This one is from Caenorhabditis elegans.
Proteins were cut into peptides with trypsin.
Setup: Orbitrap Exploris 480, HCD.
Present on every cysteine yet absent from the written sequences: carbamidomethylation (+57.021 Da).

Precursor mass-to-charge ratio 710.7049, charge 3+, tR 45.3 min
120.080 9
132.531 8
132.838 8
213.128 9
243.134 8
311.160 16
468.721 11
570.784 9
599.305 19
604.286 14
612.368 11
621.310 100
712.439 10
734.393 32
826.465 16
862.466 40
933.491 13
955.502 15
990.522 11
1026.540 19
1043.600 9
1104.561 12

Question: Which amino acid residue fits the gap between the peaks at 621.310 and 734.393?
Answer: Gap of 113.083 observed, consistent with residue mass 113.084 for leucine or isoleucine (L/I).

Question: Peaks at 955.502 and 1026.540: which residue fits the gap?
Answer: They sit 71.038 apart, and that matches alanine (A) (residue mass 71.037).

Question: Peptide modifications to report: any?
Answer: No, nothing to report.

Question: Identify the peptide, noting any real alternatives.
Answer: KIQEIVDEANGAQLPYWR - secure

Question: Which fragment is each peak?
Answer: 621.310 y4, 862.466 y6, 734.393 y5, 599.305 b11^2, 1026.540 b9, 311.160 y4^2, 826.465 b7, 955.502 b8, 604.286 y4-NH3, 933.491 y7, 1104.561 y9, 612.368 b5, 990.522 y8, 243.134 internal EI

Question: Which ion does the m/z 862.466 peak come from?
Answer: m/z 862.466 represents y6, namely the last 6 residues (QLPYWR), charge 1+.

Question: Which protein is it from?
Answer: Alanine--tRNA ligase, cytoplasmic (aars-2, O01541), residues 801 to 818.